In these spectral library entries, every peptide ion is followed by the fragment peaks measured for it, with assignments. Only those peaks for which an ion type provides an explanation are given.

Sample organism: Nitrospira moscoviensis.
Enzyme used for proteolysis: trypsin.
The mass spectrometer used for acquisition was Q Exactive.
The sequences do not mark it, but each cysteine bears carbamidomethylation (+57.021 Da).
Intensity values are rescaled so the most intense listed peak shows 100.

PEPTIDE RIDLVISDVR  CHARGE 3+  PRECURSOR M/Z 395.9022
m/z 86.097 intensiteit 100 [imm. L/I]
m/z 187.107 intensiteit 64 [internal-DV-CO]
m/z 274.186 intensiteit 61 [y2]
m/z 498.303 intensiteit 36 [b4]
m/z 385.217 intensiteit 36 [b3]
m/z 175.119 intensiteit 28 [y1]
m/z 201.122 intensiteit 25 [internal-IS]
m/z 476.242 intensiteit 24 [y4]
m/z 589.326 intensiteit 15 [y5]
m/z 597.364 intensiteit 13 [b5]
m/z 215.101 intensiteit 10 [internal-DV]
m/z 569.370 intensiteit 8 [a5]
m/z 112.087 intensiteit 7 [imm. R-NH3]
Posterior probability: 0.99

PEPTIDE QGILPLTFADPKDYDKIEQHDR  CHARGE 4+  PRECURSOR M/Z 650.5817
m/z 772.374 intensiteit 100 [y12^2+]
m/z 183.148 intensiteit 56 [internal-LP-CO]
m/z 684.300 intensiteit 47 [y5]
m/z 299.170 intensiteit 36 [b3]
m/z 394.243 intensiteit 33 [b4-H2O]
m/z 989.460 intensiteit 31 [y16^2+]
m/z 515.252 intensiteit 29 [y12^3+]
m/z 211.143 intensiteit 28 [internal-LP]
m/z 199.179 intensiteit 25 [internal-IL-CO]
m/z 660.308 intensiteit 23 [y10^2+ isotope]
m/z 555.263 intensiteit 21 [y4]
m/z 1038.555 intensiteit 20 [b10-H2O]
m/z 226.153 intensiteit 20 [internal-PK]
m/z 281.160 intensiteit 20 [b3-H2O]
m/z 221.127 intensiteit 19 [internal-TF-CO]
m/z 797.390 intensiteit 19 [y6]
m/z 659.806 intensiteit 19 [y10^2+]
m/z 723.847 intensiteit 18 [y11^2+]
m/z 427.203 intensiteit 17 [y3]
m/z 925.479 intensiteit 17 [y7]
m/z 249.122 intensiteit 17 [internal-TF]
m/z 294.180 intensiteit 16 [internal-PLT-H2O]
m/z 312.190 intensiteit 15 [internal-PLT]
m/z 186.086 intensiteit 15 [b2]
m/z 645.320 intensiteit 15 [internal-PLTFAD]
m/z 341.181 intensiteit 15 [internal-DPK]
m/z 282.143 intensiteit 14 [b3-NH3]
m/z 1318.587 intensiteit 13 [y10]
m/z 870.514 intensiteit 12 [b8]
m/z 435.185 intensiteit 11 [internal-TFAD]
m/z 763.873 intensiteit 11 [y12-NH3^2+]
m/z 939.449 intensiteit 11 [y15^2+ isotope]
m/z 463.243 intensiteit 11 [y7^2+]
m/z 604.374 intensiteit 9 [b6-H2O]
m/z 215.137 intensiteit 9 [internal-LT]
m/z 938.945 intensiteit 9 [y15^2+]
m/z 187.144 intensiteit 8 [internal-LT-CO]
m/z 244.128 intensiteit 8 [internal-KD]
m/z 520.766 intensiteit 8 [y8^2+]
m/z 1543.739 intensiteit 8 [y12]
m/z 1046.000 intensiteit 8 [y17^2+]
m/z 1040.503 intensiteit 8 [y8]
m/z 829.889 intensiteit 7 [y13^2+]
m/z 334.137 intensiteit 7 [y5-NH3^2+]
m/z 1203.556 intensiteit 7 [y9]
m/z 227.176 intensiteit 6 [internal-IL]
m/z 763.376 intensiteit 6 [y12-H2O^2+]
Posterior probability: 0.99

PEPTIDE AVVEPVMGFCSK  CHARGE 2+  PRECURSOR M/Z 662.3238
m/z 171.112 intensiteit 100 [b2]
m/z 143.117 intensiteit 59 [a2]
m/z 925.423 intensiteit 48 [y8]
m/z 729.299 intensiteit 34 [y6]
m/z 120.081 intensiteit 33 [imm. F]
m/z 129.102 intensiteit 30 [y1-H2O]
m/z 598.259 intensiteit 25 [y5]
m/z 270.180 intensiteit 22 [b3]
m/z 828.371 intensiteit 15 [y7]
m/z 394.173 intensiteit 15 [y3]
m/z 104.053 intensiteit 13 [imm. M]
m/z 147.113 intensiteit 13 [y1]
m/z 102.055 intensiteit 12 [imm. E]
Posterior probability: 0.99

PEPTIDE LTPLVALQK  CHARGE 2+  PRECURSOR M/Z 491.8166
m/z 70.066 intensiteit 100 [imm. P]
m/z 86.097 intensiteit 86 [imm. L/I]
m/z 183.148 intensiteit 74 [internal-PL-CO]
m/z 187.143 intensiteit 67 [a2]
m/z 558.359 intensiteit 57 [y5]
m/z 211.143 intensiteit 49 [internal-PL]
m/z 384.751 intensiteit 46 [y7^2+]
m/z 671.442 intensiteit 31 [y6]
m/z 381.247 intensiteit 29 [internal-PLVA]
m/z 215.138 intensiteit 29 [b2]
m/z 459.291 intensiteit 29 [y4]
m/z 768.494 intensiteit 27 [y7]
m/z 147.112 intensiteit 21 [y1]
m/z 310.211 intensiteit 21 [internal-PLV]
m/z 129.102 intensiteit 19 [y1-H2O]
m/z 388.254 intensiteit 17 [y3]
m/z 275.170 intensiteit 15 [y2]
m/z 494.331 intensiteit 13 [internal-PLVAL]
m/z 258.143 intensiteit 13 [y2-NH3]
m/z 84.081 intensiteit 11 [imm. K-NH3]
m/z 101.071 intensiteit 10 [imm. Q]
m/z 242.149 intensiteit 9 [internal-LQ]
m/z 130.086 intensiteit 9 [y1-NH3]
m/z 257.160 intensiteit 8 [y2-H2O]
m/z 284.196 intensiteit 8 [a3]
m/z 622.389 intensiteit 7 [internal-PLVALQ]
m/z 171.112 intensiteit 6 [internal-VA]
m/z 84.045 intensiteit 5 [imm. Q-NH3]
m/z 74.060 intensiteit 5 [imm. T]
m/z 313.187 intensiteit 5 [internal-ALQ]
m/z 157.133 intensiteit 3 [internal-AL-CO]
m/z 397.279 intensiteit 3 [internal-LVAL]
m/z 72.081 intensiteit 3 [imm. V]
m/z 412.256 intensiteit 3 [internal-VALQ]
m/z 185.128 intensiteit 3 [internal-AL]
m/z 442.260 intensiteit 2 [y4-NH3]
m/z 185.164 intensiteit 2 [internal-LV-CO]
m/z 541.333 intensiteit 2 [y5-NH3]
m/z 294.180 intensiteit 2 [b3-H2O]
m/z 197.127 intensiteit 2 [b2-H2O]
m/z 426.267 intensiteit 2 [y8-H2O^2+]
m/z 751.464 intensiteit 2 [y7-NH3]
m/z 213.160 intensiteit 2 [internal-LV]
m/z 312.192 intensiteit 2 [b3]
m/z 143.117 intensiteit 1 [internal-VA-CO]
m/z 370.245 intensiteit 1 [y3-H2O]
Posterior probability: 0.99